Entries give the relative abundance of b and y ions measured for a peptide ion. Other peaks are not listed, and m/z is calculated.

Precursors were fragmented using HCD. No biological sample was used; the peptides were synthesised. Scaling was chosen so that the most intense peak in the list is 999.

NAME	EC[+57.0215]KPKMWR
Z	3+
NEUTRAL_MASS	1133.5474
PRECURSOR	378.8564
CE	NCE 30
• 175.119 → 360 [y1]
• 246.623 → 50 [y3(2+)]
• 310.671 → 70 [y4(2+)]
• 359.197 → 440 [y5(2+)]
• 361.198 → 829 [y2]
• 418.175 → 20 [b3]
• 423.244 → 180 [y6(2+)]
• 492.239 → 999 [y3]
• 503.260 → 70 [y7(2+)]
• 620.334 → 320 [y4]
• 717.386 → 410 [y5]

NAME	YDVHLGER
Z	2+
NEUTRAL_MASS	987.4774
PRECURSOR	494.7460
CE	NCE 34
• 175.119 → 240 [y1]
• 279.098 → 360 [b2]
• 304.162 → 30 [y2]
• 306.167 → 999 [y5(2+)]
• 355.701 → 280 [y6(2+)]
• 361.183 → 569 [y3]
• 413.214 → 170 [y7(2+)]
• 474.267 → 969 [y4]
• 515.225 → 90 [b4]
• 611.326 → 579 [y5]
• 628.309 → 20 [b5]
• 710.394 → 220 [y6]
• 825.421 → 170 [y7]

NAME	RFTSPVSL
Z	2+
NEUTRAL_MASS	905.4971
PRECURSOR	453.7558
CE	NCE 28
• 132.102 → 410 [y1]
• 219.134 → 789 [y2]
• 295.158 → 70 [b5(2+)]
• 388.208 → 110 [b7(2+)]
• 405.224 → 20 [b3]
• 415.255 → 20 [y4]
• 492.257 → 470 [b4]
• 589.309 → 20 [b5]
• 688.378 → 999 [b6]
• 775.410 → 340 [b7]

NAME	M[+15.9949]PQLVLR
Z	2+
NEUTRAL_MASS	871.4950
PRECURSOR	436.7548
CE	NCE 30
• 175.119 → 420 [y1]
• 245.095 → 150 [b2]
• 288.203 → 480 [y2]
• 363.237 → 699 [y6(2+)]
• 373.154 → 130 [b3]
• 387.271 → 519 [y3]
• 486.238 → 40 [b4]
• 500.355 → 999 [y4]
• 585.307 → 20 [b5]
• 628.414 → 829 [y5]
• 725.467 → 759 [y6]

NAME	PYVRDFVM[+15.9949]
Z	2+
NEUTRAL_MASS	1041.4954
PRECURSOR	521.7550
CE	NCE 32
• 166.053 → 999 [y1]
• 261.123 → 170 [b2]
• 265.122 → 110 [y2]
• 316.164 → 180 [b5(2+)]
• 360.192 → 20 [b3]
• 389.698 → 220 [b6(2+)]
• 439.232 → 50 [b7(2+)]
• 516.293 → 40 [b4]
• 631.320 → 210 [b5]
• 683.318 → 80 [y5]
• 778.388 → 569 [b6]
• 782.387 → 390 [y6]
• 877.457 → 539 [b7]
• 945.450 → 440 [y7]

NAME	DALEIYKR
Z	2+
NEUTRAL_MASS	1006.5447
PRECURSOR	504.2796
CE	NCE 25
• 175.119 → 140 [y1]
• 187.071 → 390 [b2]
• 290.184 → 20 [y4(2+)]
• 300.155 → 320 [b3]
• 303.214 → 70 [y2]
• 354.706 → 160 [y5(2+)]
• 411.248 → 999 [y6(2+)]
• 429.198 → 300 [b4]
• 446.766 → 480 [y7(2+)]
• 466.277 → 420 [y3]
• 542.282 → 70 [b5]
• 579.361 → 619 [y4]
• 705.345 → 20 [b6]
• 708.404 → 789 [y5]
• 821.488 → 240 [y6]

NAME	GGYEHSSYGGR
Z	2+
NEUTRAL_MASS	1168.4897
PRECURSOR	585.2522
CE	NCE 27
• 175.119 → 50 [y1]
• 278.114 → 202 [b3]
• 289.162 → 101 [y3]
• 382.178 → 696 [y7(2+)]
• 407.156 → 91 [b4]
• 446.699 → 252 [y8(2+)]
• 452.225 → 101 [y4]
• 528.231 → 272 [y9(2+)]
• 539.257 → 333 [y5]
• 544.215 → 353 [b5]
• 556.741 → 121 [y10(2+)]
• 626.289 → 999 [y6]
• 631.247 → 212 [b6]
• 718.279 → 61 [b7]
• 763.348 → 706 [y7]
• 881.342 → 61 [b8]
• 892.391 → 212 [y8]

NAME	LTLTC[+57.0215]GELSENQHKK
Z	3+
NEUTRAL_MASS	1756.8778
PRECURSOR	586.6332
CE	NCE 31
• 147.113 → 80 [y1]
• 215.139 → 460 [b2]
• 275.208 → 100 [y2]
• 327.688 → 10 [y5(2+)]
• 412.267 → 90 [y3]
• 429.271 → 20 [b4]
• 435.725 → 30 [y7(2+)]
• 492.267 → 40 [y8(2+)]
• 540.325 → 20 [y4]
• 556.788 → 20 [y9(2+)]
• 585.299 → 200 [y10(2+)]
• 654.368 → 80 [y5]
• 665.314 → 649 [y11(2+)]
• 715.838 → 999 [y12(2+)]
• 772.380 → 889 [y13(2+)]
• 783.411 → 80 [y6]
• 822.904 → 440 [y14(2+)]
• 870.443 → 260 [y7]
• 983.527 → 150 [y8]
• 1112.569 → 40 [y9]
• 1169.591 → 140 [y10]
• 1329.622 → 50 [y11]
• 1430.669 → 20 [y12]

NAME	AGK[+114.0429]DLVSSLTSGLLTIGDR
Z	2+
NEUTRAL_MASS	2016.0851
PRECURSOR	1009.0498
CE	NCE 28
• 175.119 → 70 [y1]
• 347.167 → 260 [y3]
• 371.204 → 200 [b3]
• 460.251 → 120 [y4]
• 486.231 → 130 [b4]
• 561.299 → 180 [y5]
• 599.315 → 270 [b5]
• 674.383 → 130 [y6]
• 698.383 → 589 [b6]
• 785.415 → 150 [b7]
• 787.467 → 40 [y7]
• 844.489 → 190 [y8]
• 872.447 → 70 [b8]
• 931.521 → 200 [y9]
• 945.021 → 60 [y17(2+)]
• 985.531 → 160 [b9]
• 1032.568 → 420 [y10]
• 1086.579 → 110 [b10]
• 1145.652 → 200 [y11]
• 1173.611 → 50 [b11]
• 1230.632 → 30 [b12]
• 1232.684 → 320 [y12]
• 1319.717 → 999 [y13]
• 1343.717 → 70 [b13]
• 1418.785 → 350 [y14]
• 1456.801 → 120 [b14]
• 1531.869 → 120 [y15]
• 1557.848 → 50 [b15]
• 1646.896 → 130 [y16]
• 1670.932 → 60 [b16]